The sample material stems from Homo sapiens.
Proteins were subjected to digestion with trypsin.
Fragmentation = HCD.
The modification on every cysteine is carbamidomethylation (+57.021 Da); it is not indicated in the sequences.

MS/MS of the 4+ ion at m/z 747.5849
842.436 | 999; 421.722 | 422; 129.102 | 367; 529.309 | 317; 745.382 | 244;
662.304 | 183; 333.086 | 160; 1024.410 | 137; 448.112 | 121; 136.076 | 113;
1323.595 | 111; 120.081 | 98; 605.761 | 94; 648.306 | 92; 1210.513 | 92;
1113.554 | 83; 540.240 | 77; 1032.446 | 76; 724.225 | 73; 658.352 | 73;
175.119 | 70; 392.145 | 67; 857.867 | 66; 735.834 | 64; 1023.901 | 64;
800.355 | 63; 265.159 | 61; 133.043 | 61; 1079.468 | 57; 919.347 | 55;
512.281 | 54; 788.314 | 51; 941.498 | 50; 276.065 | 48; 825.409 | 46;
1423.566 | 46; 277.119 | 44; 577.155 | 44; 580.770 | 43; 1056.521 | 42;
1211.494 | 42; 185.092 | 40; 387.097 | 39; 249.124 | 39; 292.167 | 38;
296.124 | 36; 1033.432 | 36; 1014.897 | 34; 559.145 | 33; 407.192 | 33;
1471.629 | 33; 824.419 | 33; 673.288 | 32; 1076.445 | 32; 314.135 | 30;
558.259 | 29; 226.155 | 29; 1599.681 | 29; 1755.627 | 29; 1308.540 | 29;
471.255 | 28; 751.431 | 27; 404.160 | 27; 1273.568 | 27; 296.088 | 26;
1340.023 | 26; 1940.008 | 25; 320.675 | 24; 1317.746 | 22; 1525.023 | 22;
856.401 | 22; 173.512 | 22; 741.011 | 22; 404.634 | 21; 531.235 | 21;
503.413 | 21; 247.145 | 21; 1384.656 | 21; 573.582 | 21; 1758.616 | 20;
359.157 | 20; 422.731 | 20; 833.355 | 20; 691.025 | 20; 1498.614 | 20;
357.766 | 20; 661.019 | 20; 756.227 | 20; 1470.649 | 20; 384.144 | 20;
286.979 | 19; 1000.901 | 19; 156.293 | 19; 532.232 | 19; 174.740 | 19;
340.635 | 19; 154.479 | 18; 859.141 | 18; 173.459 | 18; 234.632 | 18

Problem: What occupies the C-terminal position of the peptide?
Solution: R, that is, arginine.

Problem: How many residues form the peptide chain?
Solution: It has 25 residues.

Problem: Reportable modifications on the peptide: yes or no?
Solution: No, nothing to report.

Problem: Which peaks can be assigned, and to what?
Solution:
175.119	y1 +R
529.309	y4 +PKE
265.159	y4²⁺
658.352	y5 +E
745.382	y6 +S
842.436	y7 +P
421.722	y7²⁺
941.498	y8 +V
471.255	y8²⁺
1056.521	y9 +D
1113.554	y10 +G
1273.568	y11 +C
292.167	b2 +YK
407.192	b3 +D
1079.468	b9
540.240	b9²⁺
1210.513	b10 +M
605.761	b10²⁺
1323.595	b11 +I
662.304	b11²⁺
1470.649	b12 +F
735.834	b12²⁺
800.355	b13²⁺ +E
857.867	b14²⁺ +D
1023.901	b17²⁺ +CGD
512.281	y4-NH3
320.675	y5-H2O²⁺
824.419	y7-H2O
825.409	y7-NH3
531.235	b9-H2O²⁺
1014.897	b17-H2O²⁺
185.092	int. PS
226.155	int. PK
249.124	int. FE-CO
276.065	int. DC
277.119	int. FE
296.124	int. PSE-H2O
314.135	int. PSE
333.086	int. DCG
392.145	int. FED
448.112	int. DCGD
120.081	imm(F)
133.043	imm(C(cam))
136.076	imm(Y)
1024.410	b17²⁺ 13C

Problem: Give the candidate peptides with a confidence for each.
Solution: {"YKDSAQRDDMIFEDCGDVPSEPKER": "very strong"}

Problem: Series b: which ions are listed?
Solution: b2, b3, b9, b10, b11, b12, b13, b14 and b17.

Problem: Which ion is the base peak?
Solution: m/z 842.436 is identified as y7, representing the last 7 residues (PSEPKER), charge 1+.

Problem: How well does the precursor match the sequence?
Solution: The m/z calculates to 747.5841, so the error is +1.1 ppm.

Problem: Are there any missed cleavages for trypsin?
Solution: Cleavage was missed after K2, R7 and K23, for a total of 3.